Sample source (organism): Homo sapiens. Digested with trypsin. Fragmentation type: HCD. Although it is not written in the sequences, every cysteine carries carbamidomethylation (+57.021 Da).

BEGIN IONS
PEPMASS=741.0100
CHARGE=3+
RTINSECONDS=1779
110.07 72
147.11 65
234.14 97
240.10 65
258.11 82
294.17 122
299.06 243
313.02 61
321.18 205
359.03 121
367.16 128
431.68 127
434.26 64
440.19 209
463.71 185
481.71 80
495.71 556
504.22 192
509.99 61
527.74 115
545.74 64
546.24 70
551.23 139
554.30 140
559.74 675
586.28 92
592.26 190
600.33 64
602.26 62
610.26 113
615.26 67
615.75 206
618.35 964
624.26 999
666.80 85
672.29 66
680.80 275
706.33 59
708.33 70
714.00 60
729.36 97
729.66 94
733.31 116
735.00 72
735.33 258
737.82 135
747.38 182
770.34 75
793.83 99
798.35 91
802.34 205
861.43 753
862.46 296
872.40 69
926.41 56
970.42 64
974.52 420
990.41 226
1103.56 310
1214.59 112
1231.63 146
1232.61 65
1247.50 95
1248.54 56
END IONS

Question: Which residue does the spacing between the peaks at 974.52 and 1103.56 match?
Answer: The gap equals 129.04 and corresponds to glutamate (E), which has a residue mass of 129.04.

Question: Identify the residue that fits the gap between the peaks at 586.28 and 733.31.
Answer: Delta = 147.03; match: methionine (M) with oxidation (residue mass 147.04).

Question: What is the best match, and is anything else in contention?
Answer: HREYM(ox)EQQEINEPSLSSK, 0.99

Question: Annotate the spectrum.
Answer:
ion	m/z
b9^2	624.26
y6	618.35
y8	861.43
b8^2	559.74
b7^2	495.71
y9	974.52
y10	1103.56
b10^2	680.80
prec-NH3^3	735.33
b7	990.41
b9-NH3^2	615.75
y3	321.18
b12^2	802.34
y7	747.38
y11	1231.63
b8-NH3^2	551.23
b11^2	737.82
b5^2	367.16
b6^2	431.68
b2	294.17
b5	733.31
y11-NH3	1214.59
b12-NH3^2	793.83
y2	234.14
b9	1247.50
b4	586.28
b6-CH4SO	798.35
internal EQ	258.11
prec-H2O^3	735.00
H immonium	110.07
b9-H2O^2	615.26
b10-NH3^2	672.29
y1	147.11
internal EQ-H2O	240.10
y4	434.26
y6-H2O	600.33
b7-CH4SO	926.41